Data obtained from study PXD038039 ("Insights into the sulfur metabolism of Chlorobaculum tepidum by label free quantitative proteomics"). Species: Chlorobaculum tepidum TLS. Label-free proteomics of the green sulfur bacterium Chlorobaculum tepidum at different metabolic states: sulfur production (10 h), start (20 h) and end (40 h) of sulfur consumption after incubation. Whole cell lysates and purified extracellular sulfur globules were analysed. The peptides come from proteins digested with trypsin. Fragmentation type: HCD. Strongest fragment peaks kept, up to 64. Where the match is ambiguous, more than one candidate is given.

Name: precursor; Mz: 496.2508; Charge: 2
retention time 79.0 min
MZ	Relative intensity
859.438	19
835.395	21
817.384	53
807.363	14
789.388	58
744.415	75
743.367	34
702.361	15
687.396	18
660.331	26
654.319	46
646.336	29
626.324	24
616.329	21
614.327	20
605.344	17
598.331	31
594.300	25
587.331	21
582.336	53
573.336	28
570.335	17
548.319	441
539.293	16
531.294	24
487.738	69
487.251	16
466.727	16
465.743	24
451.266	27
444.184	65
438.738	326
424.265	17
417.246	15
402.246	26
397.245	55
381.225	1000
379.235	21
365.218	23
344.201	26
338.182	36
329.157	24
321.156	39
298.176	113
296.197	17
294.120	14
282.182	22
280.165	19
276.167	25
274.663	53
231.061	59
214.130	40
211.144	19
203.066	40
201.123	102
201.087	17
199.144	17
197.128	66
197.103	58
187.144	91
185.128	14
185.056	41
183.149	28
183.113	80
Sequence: DDGRPLYR 0.99
PTMs: none; Formula: C42H66N14O14; Intensity explained: 68%; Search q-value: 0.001; Source protein: Orotidine-5'-phosphate decarboxylase (pyrF, Q8KG39); Organism: Chlorobaculum tepidum; Neutral mass: 990.487 Da; Peptide ends: one end was not made by the enzyme; Order taken from the database: G3-R4
Peak assignments: 338.182 -> y2 | 451.266 -> y3 | 548.319 -> y4 | 274.663 -> y4++ | 381.225 -> y6++ | 438.738 -> y7++ | 231.061 -> b2 | 444.184 -> b4 | 654.319 -> b6 | 817.384 -> b7 | 321.156 -> y2-NH3 | 531.294 -> y4-NH3 | 687.396 -> y5-NH3 | 344.201 -> y5-NH3++ | 744.415 -> y6-NH3 | 859.438 -> y7-NH3 | 203.066 -> a2 | 626.324 -> a6 | 789.388 -> a7 | 487.251 -> precursor-H2O++ | 487.738 -> precursor-NH3++ | 183.149 -> internal PL-CO | 211.144 -> internal PL | 214.130 -> internal GR | 329.157 -> internal DGR | 424.265 -> internal GRPL